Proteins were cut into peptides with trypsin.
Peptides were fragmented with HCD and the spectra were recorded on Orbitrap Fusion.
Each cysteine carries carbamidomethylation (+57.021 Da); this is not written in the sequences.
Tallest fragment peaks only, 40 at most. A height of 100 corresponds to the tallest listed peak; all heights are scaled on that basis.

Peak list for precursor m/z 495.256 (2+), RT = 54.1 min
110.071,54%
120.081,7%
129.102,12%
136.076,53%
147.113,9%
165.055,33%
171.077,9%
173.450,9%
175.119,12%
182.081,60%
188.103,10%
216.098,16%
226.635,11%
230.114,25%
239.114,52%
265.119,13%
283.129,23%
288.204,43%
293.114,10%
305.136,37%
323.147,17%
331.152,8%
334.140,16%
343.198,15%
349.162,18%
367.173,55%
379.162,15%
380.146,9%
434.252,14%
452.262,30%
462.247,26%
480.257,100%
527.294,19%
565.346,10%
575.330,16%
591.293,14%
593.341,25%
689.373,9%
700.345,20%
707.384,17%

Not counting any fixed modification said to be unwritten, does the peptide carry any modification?
No, none.

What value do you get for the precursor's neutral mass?
Neutral mass: 988.497 Da; formula: (m/z − 1.00728) × 2.

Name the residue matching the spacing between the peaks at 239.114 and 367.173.
Gap: 128.059 | Match: glutamine (Q) | Residue mass: 128.059

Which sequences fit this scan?
- HTQIINTY (confidence 0.99)

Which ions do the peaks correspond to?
[(110.07, "imm. H"), (136.08, "imm. Y"), (182.08, "y1"), (188.10, "NT-CO internal"), (216.10, "NT internal"), (230.11, "TQ internal"), (239.11, "b2"), (265.12, "y2-H2O"), (283.13, "y2"), (343.20, "TQI internal"), (349.16, "b3-H2O"), (367.17, "b3"), (379.16, "y3-H2O"), (380.15, "y3-NH3"), (452.26, "a4"), (462.25, "b4-H2O"), (480.26, "b4"), (565.35, "a5"), (575.33, "b5-H2O"), (593.34, "b5"), (689.37, "b6-H2O"), (707.38, "b6")]

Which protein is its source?
Transcriptional regulator, DeoR family (lacR, D5RB96), residues 238 to 245.

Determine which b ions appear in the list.
b2, b3, b4, b5 and b6.